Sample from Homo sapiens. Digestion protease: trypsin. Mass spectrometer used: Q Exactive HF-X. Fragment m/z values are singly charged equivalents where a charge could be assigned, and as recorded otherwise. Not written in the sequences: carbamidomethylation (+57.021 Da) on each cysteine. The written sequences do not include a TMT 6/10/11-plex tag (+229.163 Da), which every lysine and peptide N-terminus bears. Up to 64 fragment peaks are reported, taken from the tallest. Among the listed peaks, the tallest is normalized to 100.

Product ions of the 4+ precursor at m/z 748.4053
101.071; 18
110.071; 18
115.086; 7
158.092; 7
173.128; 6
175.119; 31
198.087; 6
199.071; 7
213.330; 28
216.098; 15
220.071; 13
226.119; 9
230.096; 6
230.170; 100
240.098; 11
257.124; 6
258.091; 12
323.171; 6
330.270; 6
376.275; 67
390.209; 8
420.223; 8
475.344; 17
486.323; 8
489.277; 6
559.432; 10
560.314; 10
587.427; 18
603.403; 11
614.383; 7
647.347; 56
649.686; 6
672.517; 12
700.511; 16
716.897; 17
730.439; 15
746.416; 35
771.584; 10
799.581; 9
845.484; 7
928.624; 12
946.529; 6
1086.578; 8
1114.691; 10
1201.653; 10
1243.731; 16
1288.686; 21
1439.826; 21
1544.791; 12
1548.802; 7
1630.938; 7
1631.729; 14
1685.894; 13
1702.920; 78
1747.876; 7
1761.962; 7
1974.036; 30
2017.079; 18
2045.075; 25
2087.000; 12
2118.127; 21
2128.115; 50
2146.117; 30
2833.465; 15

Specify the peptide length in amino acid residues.
Peptide length = 24 residues.

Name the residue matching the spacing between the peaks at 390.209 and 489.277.
Gap 99.068: valine (V), residue mass 99.068.

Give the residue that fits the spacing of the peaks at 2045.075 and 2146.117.
Taking the difference yields 101.042, in agreement with threonine (T), residue mass 101.048.

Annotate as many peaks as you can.
175.119: y1, 390.209: y3, 489.277: y4, 560.314: y5, 647.347: y6, 746.416: y7, 845.484: y8, 946.529: y9, 1201.653: y12, 1288.686: y13, 1747.876: y17, 587.427: b1, 700.511: b2, 799.581: b3, 928.624: b4, 1114.691: b6, 1243.731: b7, 1702.920: b11, 1974.036: b14, 2045.075: b15, 2146.117: b16, 158.092: y1-NH3, 1439.826: b9-NH3, 1685.894: b11-NH3, 2128.115: b16-H2O, 559.432: a1, 672.517: a2, 771.584: a3, 2017.079: a15, 2118.127: a16, 198.087: QS-H2O internal, 216.098: QS internal, 101.071: imm(Q), 230.170: cleaved tag

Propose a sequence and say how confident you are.
KLVEGEEGRMDSPSATVVSAVQSR
Assignment confidence: firm, 99%

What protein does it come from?
Keratin, type II cytoskeletal 80 (KRT80, Q6KB66), residues 385 to 408.